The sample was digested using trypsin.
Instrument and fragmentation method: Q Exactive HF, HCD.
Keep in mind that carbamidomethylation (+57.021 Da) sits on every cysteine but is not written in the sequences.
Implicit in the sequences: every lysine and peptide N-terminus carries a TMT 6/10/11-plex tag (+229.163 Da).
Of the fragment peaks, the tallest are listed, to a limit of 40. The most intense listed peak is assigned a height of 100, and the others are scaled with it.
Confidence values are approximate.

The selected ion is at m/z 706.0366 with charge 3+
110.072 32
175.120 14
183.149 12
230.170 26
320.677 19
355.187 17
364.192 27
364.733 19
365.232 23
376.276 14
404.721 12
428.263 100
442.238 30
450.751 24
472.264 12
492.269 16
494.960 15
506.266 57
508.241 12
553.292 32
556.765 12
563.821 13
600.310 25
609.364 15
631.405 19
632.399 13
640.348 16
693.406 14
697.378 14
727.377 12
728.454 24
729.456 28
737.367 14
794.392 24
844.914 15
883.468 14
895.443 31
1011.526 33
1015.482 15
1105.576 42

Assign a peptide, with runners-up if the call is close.
CLHSVGQPLTGHGDPVGR (secure)

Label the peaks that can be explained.
428.263 y4
506.266 b7^2+
1105.576 y11
1011.526 b7
110.072 immonium H
553.292 y11^2+
895.443 y9
442.238 b6^2+
364.192 b4^2+
230.170 cleaved tag
600.310 y6
794.392 y8
320.677 b3^2+
355.187 b4-18^2+
640.348 b3
175.120 y1
883.468 b6
737.367 y7
404.721 b5-18^2+
727.377 b4

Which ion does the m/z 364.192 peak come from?
m/z 364.192 represents b4^2+, namely the first 4 residues (CLHS), charge 2+.

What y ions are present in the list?
y1, y4, y6, y7, y8, y9 and y11.

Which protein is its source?
Phosphoenolpyruvate carboxykinase [GTP], mitochondrial (Pck2, F1LQJ7), residues 237 to 254 (other genes whose proteins hold it: 1).

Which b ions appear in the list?
b3, b4, b6 and b7.